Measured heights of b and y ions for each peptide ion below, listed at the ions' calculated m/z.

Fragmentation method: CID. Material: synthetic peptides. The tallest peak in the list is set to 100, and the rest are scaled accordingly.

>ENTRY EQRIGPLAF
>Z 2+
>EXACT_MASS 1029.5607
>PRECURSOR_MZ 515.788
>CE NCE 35
|peak_mz|Abund|assignment|
|:-:|:-:|:-:|
|166.0863|37|y1|
|237.1234|31|y2|
|258.1085|2|b2|
|350.2074|6|y3|
|387.2371|2|y7 2+|
|397.7296|4|b7 2+|
|414.2096|10|b3|
|433.2481|100|b8 2+|
|447.2602|16|y4|
|451.2664|7|y8 2+|
|504.2816|28|y5|
|527.2936|14|b4|
|584.3151|8|b5|
|617.3657|9|y6|
|681.3679|2|b6|
|773.4669|8|y7|
|794.4519|13|b7|
|865.4890|18|b8|
|901.5254|3|y8|

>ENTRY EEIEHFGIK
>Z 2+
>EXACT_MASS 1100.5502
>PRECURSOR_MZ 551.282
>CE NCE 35
|peak_mz|Abund|assignment|
|:-:|:-:|:-:|
|259.0925|25|b2|
|317.2183|25|y3|
|422.2398|75|y7 2+|
|464.2867|50|y4|
|486.7611|25|y8 2+|
|601.3456|75|y5|
|730.3882|100|y6|
|843.4723|100|y7|
|955.4520|25|b8|

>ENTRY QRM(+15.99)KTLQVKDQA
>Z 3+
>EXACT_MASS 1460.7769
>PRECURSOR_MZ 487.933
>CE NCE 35
|peak_mz|Abund|assignment|
|:-:|:-:|:-:|
|387.7182|6|b6 2+|
|432.2024|3|b3|
|451.7475|17|b7 2+|
|461.2354|100|y4|
|501.2817|11|b8 2+|
|560.3038|29|y5|
|565.3292|9|b9 2+|
|589.3159|3|y10 2+|
|622.8427|6|b10 2+|
|686.8719|6|b11 2+|
|688.3624|9|y6|
|801.4465|6|y7|

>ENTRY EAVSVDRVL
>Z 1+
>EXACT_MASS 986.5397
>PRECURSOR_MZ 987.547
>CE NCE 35
|peak_mz|Abund|assignment|
|:-:|:-:|:-:|
|387.2714|99|y3|
|486.2558|1|b5|
|502.2984|4|y4|
|601.2828|5|b6|
|688.3988|10|y6|
|757.3839|90|b7|
|787.4672|6|y7|
|856.4523|53|b8|
|858.5043|100|y8|

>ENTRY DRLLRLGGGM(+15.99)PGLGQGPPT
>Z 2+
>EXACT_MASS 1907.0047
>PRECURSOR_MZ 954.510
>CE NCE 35
|peak_mz|Abund|assignment|
|:-:|:-:|:-:|
|314.1711|4|y3|
|371.1925|2|y4|
|498.3035|2|b4|
|556.2725|2|y6|
|654.4045|3|b5|
|676.8770|1|b13 2+|
|767.4886|2|b6|
|769.4170|3|b15 2+|
|797.9277|9|b16 2+|
|823.4308|23|y9|
|824.5101|6|b7|
|846.4541|2|b17 2+|
|881.5316|2|b8|
|894.9805|5|b18 2+|
|896.9962|100|y18 2+|
|938.5530|3|b9|
|1085.5884|3|b10|
|1141.5306|2|y13|
|1254.6147|2|y14|

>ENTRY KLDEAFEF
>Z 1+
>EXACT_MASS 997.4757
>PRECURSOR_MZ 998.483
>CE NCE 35
|peak_mz|Abund|assignment|
|:-:|:-:|:-:|
|295.1288|1|y2|
|357.2133|8|b3|
|442.1973|3|y3|
|486.2558|9|b4|
|513.2344|2|y4|
|557.2930|23|b5|
|642.2770|2|y5|
|704.3614|45|b6|
|757.3039|1|y6|
|833.4039|100|b7|
|870.3880|3|y7|

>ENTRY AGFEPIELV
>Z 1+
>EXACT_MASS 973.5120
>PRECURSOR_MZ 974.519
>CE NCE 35
|peak_mz|Abund|assignment|
|:-:|:-:|:-:|
|405.1768|2|b4|
|473.2970|2|y4|
|570.3497|38|y5|
|615.3137|14|b6|
|699.3923|4|y6|
|744.3563|38|b7|
|846.4608|2|y7|
|857.4404|100|b8|

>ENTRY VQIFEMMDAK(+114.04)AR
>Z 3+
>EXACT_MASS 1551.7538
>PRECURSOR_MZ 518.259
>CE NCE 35
|peak_mz|Abund|assignment|
|:-:|:-:|:-:|
|175.1190|2|y1|
|228.1343|28|b2|
|246.1561|8|y2|
|280.1692|6|y4 2+|
|337.6826|8|y5 2+|
|341.2183|7|b3|
|403.2029|8|y6 2+|
|468.7231|8|y7 2+|
|488.2939|16|y3|
|559.3311|11|y4|
|606.7786|48|y9 2+|
|617.3293|7|b5|
|654.3098|10|b10 2+|
|663.3207|100|y10 2+|
|674.3580|25|y5|
|727.3500|11|y11 2+|
|748.3698|15|b6|
|805.3985|7|y6|
|879.4103|2|b7|
|936.4390|5|y7|
|994.4373|2|b8|
|1065.4744|3|b9|